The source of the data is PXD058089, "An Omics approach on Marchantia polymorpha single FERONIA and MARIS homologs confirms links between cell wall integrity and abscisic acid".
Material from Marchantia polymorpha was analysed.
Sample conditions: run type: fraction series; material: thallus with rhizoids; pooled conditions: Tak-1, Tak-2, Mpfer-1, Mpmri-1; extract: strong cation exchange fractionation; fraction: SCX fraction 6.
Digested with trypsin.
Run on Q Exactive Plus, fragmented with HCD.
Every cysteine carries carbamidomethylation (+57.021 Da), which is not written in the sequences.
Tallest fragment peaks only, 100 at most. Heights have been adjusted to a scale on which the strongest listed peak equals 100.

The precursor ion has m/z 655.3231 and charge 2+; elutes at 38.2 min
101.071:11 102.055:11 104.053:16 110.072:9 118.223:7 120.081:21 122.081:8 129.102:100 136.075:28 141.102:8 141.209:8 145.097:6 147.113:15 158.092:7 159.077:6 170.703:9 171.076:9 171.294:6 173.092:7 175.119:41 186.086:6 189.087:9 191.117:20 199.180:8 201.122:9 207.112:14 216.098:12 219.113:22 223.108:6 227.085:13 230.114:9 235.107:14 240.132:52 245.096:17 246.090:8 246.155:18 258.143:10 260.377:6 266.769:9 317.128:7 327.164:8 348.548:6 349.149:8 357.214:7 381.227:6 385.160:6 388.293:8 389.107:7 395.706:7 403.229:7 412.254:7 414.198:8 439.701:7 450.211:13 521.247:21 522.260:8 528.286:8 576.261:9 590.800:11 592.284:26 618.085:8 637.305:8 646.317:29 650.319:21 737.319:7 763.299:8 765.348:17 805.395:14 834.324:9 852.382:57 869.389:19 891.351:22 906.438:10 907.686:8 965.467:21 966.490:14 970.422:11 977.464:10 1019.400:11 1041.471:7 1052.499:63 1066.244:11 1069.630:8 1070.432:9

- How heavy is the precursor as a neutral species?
  (m/z − 1.00728) × 2 = 1308.632 Da.

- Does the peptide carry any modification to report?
  No reportable modification.

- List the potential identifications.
  EKSLSDQFEAR
Match probability: 0.99

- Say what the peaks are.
  m/z 101.071: imm(Q)
m/z 102.055: a1
m/z 120.081: imm(F)
m/z 158.092: y1-NH3
m/z 175.119: y1
m/z 240.132: b2-H2O
m/z 246.155: y2
m/z 258.143: b2
m/z 327.164: b3-H2O
m/z 522.260: y4
m/z 590.800: y10++
m/z 646.317: precursor-H2O++
m/z 650.319: y5
m/z 765.348: y6
m/z 852.382: y7
m/z 965.467: y8
m/z 1052.499: y9